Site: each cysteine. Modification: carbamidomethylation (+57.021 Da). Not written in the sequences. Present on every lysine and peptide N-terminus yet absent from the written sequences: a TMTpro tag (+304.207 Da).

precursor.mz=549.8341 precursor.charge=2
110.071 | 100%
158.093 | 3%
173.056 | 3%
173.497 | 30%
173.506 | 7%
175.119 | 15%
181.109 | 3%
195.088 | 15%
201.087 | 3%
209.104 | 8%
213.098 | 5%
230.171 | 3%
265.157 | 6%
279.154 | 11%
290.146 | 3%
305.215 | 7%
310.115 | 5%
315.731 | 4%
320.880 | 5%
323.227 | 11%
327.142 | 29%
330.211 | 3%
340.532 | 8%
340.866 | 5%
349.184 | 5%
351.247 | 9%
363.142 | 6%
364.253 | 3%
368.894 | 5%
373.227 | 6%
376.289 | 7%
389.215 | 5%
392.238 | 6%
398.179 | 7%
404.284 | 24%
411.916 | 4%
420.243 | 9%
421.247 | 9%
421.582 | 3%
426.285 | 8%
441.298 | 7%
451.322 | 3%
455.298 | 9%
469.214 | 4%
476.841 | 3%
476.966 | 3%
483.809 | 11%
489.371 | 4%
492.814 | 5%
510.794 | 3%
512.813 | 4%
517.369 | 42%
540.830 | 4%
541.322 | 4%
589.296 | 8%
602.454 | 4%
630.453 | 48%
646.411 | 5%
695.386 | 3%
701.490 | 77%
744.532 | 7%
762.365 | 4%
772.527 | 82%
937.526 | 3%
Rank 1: VLIAAHGN
P(correct): 99%
Molecular formula: C43[13C]7H84N12[15N]2O13; Explained intensity: 67%; Measured neutral mass: 1097.654 Da; Cleavage: one end was not made by the enzyme; Order not shown by the fragments: none
Ion assignments: 110.071 (Imm-H) | 173.056 (y2-17) | 181.109 (int(AH-28)) | 195.088 (int(HG)) | 209.104 (int(AH)) | 305.215 (tag ion) | 310.115 (y3-17) | 327.142 (y3) | 376.289 (a1) | 398.179 (y4) | 404.284 (b1) | 455.298 (b6^2) | 469.214 (y5) | 483.809 (b7^2) | 489.371 (a2) | 517.369 (b2) | 540.830 (precursor-18^2) | 541.322 (precursor-17^2) | 602.454 (a3) | 630.453 (b3) | 695.386 (y7) | 701.490 (b4) | 744.532 (a5) | 772.527 (b5)

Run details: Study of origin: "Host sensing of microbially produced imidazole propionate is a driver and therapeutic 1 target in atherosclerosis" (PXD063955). The material is from Mus musculus. The sample was digested using trypsin. Tandem mass spectra were obtained on Orbitrap Fusion by means of HCD fragmentation.